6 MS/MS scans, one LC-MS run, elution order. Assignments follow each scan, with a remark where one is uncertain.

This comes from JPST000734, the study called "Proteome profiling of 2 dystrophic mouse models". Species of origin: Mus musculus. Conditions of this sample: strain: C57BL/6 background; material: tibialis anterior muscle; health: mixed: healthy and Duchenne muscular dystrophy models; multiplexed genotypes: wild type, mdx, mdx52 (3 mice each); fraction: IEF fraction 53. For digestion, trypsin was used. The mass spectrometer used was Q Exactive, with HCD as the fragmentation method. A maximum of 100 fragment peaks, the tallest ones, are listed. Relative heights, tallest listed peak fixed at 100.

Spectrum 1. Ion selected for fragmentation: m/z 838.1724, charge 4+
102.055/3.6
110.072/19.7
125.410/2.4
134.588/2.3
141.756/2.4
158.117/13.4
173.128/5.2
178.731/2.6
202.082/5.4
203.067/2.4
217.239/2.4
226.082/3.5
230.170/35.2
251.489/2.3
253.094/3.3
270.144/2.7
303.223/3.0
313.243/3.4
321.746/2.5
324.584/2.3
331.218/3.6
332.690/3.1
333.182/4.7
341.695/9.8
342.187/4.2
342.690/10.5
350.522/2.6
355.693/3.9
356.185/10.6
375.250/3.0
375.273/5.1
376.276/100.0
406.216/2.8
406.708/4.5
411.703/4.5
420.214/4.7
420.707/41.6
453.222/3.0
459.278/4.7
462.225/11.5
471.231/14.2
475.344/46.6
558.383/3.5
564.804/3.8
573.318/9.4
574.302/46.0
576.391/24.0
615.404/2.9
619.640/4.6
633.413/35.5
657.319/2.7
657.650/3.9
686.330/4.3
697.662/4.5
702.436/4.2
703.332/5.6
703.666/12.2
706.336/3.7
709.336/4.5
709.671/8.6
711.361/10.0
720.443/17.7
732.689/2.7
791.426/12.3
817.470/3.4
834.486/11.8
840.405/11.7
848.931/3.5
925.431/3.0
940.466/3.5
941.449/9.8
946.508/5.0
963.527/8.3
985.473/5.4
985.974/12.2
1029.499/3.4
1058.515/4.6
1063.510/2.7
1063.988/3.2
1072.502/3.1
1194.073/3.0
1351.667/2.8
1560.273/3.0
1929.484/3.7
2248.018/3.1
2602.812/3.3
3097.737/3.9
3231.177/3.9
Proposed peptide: [+229.1629]-TQN[+0.9840]HETPGK[+229.1629]ENC[+57.0215]NSSIEENSGTVK[+229.1629] isolated at M+1 (prob. 90%)
Protein match: Nestin (Nes, Q6P5H2); Position in protein: 551-574; Organism: Mus musculus; Neutral mass: 3348.660 Da (M+1 peak)
Fragment annotation:
- imm. E, 102.055
- imm. H, 110.072
- NS internal, 202.082
- intact tag, 230.170
- N[+0.9840]H internal, 253.094
- a1, 303.223
- b1, 331.218
- b4++, 356.185
- y1, 376.276
- b5-H2O++, 411.703
- b5++, 420.707
- b2, 459.278
- b6-H2O++, 462.225
- b6++, 471.231
- y2, 475.344
- y3-H2O, 558.383
- b3, 574.302
- y3, 576.391
- y4-H2O, 615.404
- y4, 633.413
- b13+++, 657.319
- b13+++ isotope, 657.650
- b14+++, 686.330
- y5-H2O, 702.436
- b4, 711.361
- y5, 720.443
- b10++, 791.426
- y6-NH3, 817.470
- y6, 834.486
- b5, 840.405
- b6, 941.449
- y7-NH3, 946.508
- y7, 963.527
- b13++, 985.473
- b13++ isotope, 985.974
- b15-H2O++, 1063.510
- b15-NH3++, 1063.988
- b15++, 1072.502

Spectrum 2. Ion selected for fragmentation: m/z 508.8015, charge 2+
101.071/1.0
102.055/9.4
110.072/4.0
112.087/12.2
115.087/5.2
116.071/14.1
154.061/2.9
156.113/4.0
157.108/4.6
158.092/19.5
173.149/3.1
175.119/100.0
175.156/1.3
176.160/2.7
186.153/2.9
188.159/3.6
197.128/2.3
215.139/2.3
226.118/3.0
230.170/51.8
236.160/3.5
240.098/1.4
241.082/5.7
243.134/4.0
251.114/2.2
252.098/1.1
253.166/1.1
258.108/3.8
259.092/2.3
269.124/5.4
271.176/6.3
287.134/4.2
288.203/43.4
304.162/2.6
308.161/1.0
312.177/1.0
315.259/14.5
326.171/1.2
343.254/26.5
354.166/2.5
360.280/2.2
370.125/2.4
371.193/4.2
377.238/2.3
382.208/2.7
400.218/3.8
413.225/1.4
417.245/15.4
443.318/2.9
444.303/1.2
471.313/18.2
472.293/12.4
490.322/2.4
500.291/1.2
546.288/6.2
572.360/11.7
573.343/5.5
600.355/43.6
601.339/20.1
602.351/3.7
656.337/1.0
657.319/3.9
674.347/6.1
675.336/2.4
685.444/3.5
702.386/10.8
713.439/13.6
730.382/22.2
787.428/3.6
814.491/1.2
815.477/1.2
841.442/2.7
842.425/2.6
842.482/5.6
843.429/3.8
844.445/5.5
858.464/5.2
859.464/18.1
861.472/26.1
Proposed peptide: [+229.1629]-LAGIEER (prob. 35%); or [+229.1629]-IEAGIER (prob. 15%)
More than one peptide fits the precursor and some of the fragments.
Neutral mass: 1015.588 Da
Fragment annotation (top candidate):
- imm. E, 102.055
- imm. R-NH3, 112.087
- y1-H2O, 157.108
- y1-NH3, 158.092
- y1, 175.119
- intact tag, 230.170
- y2-NH3, 287.134
- y2, 304.162
- a1, 315.259
- b1, 343.254
- AGIE internal, 371.193
- a3, 443.318
- b3, 471.313
- prec-NH3++, 500.291
- y4, 546.288
- y6-H2O, 656.337
- y6-NH3, 657.319
- y6, 674.347
- a5, 685.444
- b5, 713.439
- a6, 814.491
- b6, 842.482

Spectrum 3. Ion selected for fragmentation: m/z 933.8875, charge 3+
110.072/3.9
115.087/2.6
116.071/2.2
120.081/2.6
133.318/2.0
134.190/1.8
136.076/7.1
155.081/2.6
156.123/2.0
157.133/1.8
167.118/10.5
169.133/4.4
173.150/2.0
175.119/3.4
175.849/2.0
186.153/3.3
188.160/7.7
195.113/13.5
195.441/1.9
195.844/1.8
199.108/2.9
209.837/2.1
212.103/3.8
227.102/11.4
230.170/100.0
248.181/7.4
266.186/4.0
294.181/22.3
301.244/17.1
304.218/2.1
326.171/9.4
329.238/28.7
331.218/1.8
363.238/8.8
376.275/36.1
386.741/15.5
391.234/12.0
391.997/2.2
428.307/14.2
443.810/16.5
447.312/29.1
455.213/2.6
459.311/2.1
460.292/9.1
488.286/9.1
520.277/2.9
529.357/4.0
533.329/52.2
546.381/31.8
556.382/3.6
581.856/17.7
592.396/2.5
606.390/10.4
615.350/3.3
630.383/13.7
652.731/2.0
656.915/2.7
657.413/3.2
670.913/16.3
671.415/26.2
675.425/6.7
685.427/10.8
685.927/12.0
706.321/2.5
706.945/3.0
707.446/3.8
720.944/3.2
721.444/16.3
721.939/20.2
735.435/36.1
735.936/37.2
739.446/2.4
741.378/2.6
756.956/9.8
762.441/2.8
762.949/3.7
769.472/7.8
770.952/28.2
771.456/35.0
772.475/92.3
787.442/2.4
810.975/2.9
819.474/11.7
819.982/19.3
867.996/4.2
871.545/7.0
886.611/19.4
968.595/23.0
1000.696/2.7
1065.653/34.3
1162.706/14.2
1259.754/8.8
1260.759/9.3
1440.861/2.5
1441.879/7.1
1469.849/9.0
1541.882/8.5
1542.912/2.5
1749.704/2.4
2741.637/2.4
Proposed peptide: [+229.1629]-VVTK[+229.1629]PK[+100.0160]EEAPPPPVPEVAK[+229.1629] (prob. 90%)
Protein match: Titin (Ttn, E9Q8N1); Position in protein: 8990-9008; Organism: Mus musculus; Neutral mass: 2798.641 Da
Fragment annotation:
- PP-CO internal, 167.118
- PP internal, 195.113
- PE-CO internal, 199.108
- PE internal, 227.102
- intact tag, 230.170
- PPV internal, 294.181
- a1, 301.244
- PK[+100.0160] internal, 326.171
- b1, 329.238
- y1, 376.275
- y5++, 386.741
- PPPV internal, 391.234
- b2, 428.307
- b4++, 443.810
- y2, 447.312
- PK[+100.0160]E internal, 455.213
- TK[+229.1629] internal, 459.311
- PPPPV internal, 488.286
- PPVPE internal, 520.277
- b3, 529.357
- y8++, 533.329
- y3, 546.381
- y9++, 581.856
- b6++, 606.390
- y10++, 630.383
- y4-H2O, 657.413
- b7++, 670.913
- b7++ isotope, 671.415
- y4, 675.425
- b8++, 735.435
- b8++ isotope, 735.936
- b9-NH3++, 762.441
- b9-NH3++ isotope, 762.949
- b9++, 770.952
- b9++ isotope, 771.456
- y5, 772.475
- b10++, 819.474
- b10++ isotope, 819.982
- b11++, 867.996
- y6, 871.545
- b4, 886.611
- y7, 968.595
- y8, 1065.653
- y9, 1162.706
- y10, 1259.754
- y10 isotope, 1260.759
- b8, 1469.849

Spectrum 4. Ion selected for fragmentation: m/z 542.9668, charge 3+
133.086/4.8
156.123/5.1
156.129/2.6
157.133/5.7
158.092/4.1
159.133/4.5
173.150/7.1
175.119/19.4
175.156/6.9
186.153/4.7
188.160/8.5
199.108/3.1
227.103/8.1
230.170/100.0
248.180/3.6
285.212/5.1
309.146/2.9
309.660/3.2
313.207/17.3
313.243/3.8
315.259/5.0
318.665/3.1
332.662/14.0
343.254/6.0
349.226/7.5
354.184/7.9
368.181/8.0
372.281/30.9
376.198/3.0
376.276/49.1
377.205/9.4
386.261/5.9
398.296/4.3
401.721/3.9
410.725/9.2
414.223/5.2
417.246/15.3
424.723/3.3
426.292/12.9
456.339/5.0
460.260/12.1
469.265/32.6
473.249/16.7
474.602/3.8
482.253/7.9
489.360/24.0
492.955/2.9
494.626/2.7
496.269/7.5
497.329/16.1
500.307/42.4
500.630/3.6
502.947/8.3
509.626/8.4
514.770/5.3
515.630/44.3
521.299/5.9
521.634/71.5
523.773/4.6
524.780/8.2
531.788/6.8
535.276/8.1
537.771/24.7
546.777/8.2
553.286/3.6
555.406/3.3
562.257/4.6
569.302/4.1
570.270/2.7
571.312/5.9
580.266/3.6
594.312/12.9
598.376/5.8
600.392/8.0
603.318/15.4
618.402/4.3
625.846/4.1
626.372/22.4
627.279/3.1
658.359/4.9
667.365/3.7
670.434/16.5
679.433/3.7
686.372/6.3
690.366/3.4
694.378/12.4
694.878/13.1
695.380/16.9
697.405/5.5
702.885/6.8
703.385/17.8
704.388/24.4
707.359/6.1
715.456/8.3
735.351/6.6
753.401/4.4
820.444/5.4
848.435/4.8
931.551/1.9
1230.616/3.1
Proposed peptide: none found
Neutral mass: 1625.879 Da

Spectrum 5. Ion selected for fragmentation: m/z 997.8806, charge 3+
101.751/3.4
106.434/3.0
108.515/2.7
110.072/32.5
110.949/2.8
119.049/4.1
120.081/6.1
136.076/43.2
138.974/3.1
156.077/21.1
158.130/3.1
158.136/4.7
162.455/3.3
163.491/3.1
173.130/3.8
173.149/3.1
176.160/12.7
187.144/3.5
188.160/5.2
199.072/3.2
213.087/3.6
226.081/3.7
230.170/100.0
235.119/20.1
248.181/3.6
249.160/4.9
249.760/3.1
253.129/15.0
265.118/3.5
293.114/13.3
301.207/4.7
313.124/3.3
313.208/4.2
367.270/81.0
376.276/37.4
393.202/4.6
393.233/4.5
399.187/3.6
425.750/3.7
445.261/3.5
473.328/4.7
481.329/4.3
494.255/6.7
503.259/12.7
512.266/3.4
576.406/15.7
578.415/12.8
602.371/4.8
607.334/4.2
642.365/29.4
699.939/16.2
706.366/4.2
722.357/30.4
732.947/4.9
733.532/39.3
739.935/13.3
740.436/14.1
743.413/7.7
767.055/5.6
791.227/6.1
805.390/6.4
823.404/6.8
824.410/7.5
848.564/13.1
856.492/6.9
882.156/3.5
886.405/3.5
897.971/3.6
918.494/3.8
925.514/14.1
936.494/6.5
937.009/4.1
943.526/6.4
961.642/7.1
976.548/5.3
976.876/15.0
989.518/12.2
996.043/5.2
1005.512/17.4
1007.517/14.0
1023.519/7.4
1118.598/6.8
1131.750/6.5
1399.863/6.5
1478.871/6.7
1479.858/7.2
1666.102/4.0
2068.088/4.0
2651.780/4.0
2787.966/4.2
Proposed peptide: [+229.1629]-M[+31.9898]TLDTLSIYETPSM[+15.9949]GLLDK[+229.1629]K[+229.1629] (prob. 80%); or [+229.1629]-M[+31.9898]TLDTLSIYETP[+15.9949]SMGLLDK[+229.1629]K[+229.1629] (prob. 5%)
The doubt is over which residue is modified.
Protein match: Eukaryotic translation initiation factor 3 subunit B (Eif3b, Q8JZQ9); Position in protein: 430-449; Organism: Mus musculus; Neutral mass: 2990.620 Da
Fragment annotation (top candidate):
- imm. Y, 136.076
- intact tag, 230.170
- y2++, 367.270
- y1, 376.276
- b1, 393.202
- y4++, 481.329
- b2, 494.255
- b3, 607.334
- b4, 722.357
- y2, 733.532
- b5-H2O, 805.390
- b5, 823.404
- y3, 848.564
- b6-H2O, 918.494
- b6, 936.494
- y4, 961.642
- y13-NH3++, 976.548
- b7-H2O, 1005.512
- b7, 1023.519
- b8-H2O, 1118.598
- y6, 1131.750

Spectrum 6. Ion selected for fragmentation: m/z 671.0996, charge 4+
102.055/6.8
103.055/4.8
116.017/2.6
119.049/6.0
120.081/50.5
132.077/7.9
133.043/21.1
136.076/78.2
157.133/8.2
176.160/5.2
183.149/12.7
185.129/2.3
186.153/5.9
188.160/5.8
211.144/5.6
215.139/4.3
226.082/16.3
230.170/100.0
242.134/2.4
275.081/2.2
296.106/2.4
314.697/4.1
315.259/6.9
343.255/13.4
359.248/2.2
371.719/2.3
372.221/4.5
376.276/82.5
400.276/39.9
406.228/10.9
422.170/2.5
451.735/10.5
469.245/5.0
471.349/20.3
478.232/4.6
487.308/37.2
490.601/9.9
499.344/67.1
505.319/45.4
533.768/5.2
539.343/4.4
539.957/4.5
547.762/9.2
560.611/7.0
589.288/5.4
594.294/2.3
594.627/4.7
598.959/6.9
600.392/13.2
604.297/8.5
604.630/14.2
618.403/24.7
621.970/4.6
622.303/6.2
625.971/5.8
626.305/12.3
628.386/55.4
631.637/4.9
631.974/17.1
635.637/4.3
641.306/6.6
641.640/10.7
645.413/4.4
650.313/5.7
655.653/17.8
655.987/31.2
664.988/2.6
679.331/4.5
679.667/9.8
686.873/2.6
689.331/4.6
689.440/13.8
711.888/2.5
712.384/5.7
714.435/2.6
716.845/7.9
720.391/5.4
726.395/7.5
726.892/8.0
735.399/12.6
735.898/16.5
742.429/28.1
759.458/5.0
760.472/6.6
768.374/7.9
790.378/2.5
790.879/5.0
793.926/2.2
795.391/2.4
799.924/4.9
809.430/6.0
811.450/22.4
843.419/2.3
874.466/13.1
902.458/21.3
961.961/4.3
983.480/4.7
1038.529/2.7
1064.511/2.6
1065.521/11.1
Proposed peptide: none found
Neutral mass: 2680.369 Da